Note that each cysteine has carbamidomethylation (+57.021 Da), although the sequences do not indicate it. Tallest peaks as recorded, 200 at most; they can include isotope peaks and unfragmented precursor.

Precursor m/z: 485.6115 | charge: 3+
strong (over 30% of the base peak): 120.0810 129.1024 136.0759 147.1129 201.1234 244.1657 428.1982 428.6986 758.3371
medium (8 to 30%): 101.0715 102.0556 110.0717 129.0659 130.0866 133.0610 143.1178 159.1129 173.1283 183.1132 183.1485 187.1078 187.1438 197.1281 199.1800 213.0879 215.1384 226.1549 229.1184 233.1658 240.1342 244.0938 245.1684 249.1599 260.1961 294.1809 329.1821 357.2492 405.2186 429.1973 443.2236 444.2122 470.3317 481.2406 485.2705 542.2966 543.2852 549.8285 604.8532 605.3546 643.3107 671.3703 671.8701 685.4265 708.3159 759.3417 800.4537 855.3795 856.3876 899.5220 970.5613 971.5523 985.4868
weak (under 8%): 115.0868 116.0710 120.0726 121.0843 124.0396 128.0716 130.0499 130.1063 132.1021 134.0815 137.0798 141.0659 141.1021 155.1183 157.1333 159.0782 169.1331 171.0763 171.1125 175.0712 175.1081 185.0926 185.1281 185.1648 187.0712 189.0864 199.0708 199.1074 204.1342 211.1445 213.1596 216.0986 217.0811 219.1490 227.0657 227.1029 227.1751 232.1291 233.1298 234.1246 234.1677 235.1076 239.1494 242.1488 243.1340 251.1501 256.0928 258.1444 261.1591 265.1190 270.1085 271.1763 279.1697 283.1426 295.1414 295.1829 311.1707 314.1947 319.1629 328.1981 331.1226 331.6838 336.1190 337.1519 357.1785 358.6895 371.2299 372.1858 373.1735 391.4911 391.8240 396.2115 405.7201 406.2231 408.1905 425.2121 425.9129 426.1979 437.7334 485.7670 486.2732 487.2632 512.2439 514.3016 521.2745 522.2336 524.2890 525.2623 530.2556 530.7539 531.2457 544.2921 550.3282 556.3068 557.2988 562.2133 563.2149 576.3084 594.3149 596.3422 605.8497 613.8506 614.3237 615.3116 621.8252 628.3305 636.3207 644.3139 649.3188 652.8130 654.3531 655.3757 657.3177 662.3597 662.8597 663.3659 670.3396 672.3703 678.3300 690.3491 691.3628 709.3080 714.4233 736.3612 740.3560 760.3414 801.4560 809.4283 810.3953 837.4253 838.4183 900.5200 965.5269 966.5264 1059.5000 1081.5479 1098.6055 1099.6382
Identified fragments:
244.1657: y2
129.1024: y1-18
147.1129: y1
201.1234: a2
130.0866: y1-17
970.5613: y9
229.1184: b2
671.3703: y12(2+)
357.2492: y3
800.4537: y7
226.1549: y2-18
605.3546: y11-17(2+)
604.8532: y11-18(2+)
685.4265: y6
101.0715: imm(Q)
671.8701: y12(2+) iso1
899.5220: y8
245.1684: y2 iso1
443.2236: internal DQKA
470.3317: y4
985.4868: b9
549.8285: y10(2+)
329.1821: a3
662.8597: y12-17(2+)
556.3068: b5
900.5200: y8 iso1
331.1226: internal DSQ
550.3282: y10(2+) iso1
801.4560: y7 iso1
613.8506: y11(2+)
672.3703: y12(2+) iso2
662.3597: y12-18(2+)
655.3757: b6
1081.5479: b10-17
372.1858: internal DQK
130.1063: y1-18 iso1
357.1785: b3
328.1981: b6(2+)
663.3659: y12-17(2+) iso1
373.1735: internal AVDS
Interpretation: IDQKAVDSQILPK
Confidence: 99%
Not ruled out: none in contention
Modifications: none
Elemental formula: C64H111N17O21
Protein: Large ribosomal subunit protein eL6 (RPL6, Q02878)
Location: 248-260
Taxon: Homo sapiens
Observed mass: 1453.813 Da

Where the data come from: Taxon: Homo sapiens. Experimental condition: material: colorectal tissue, microdissected cells (FFPE); clinical group: adenoma. The protease here was trypsin. Fragmentation by HCD.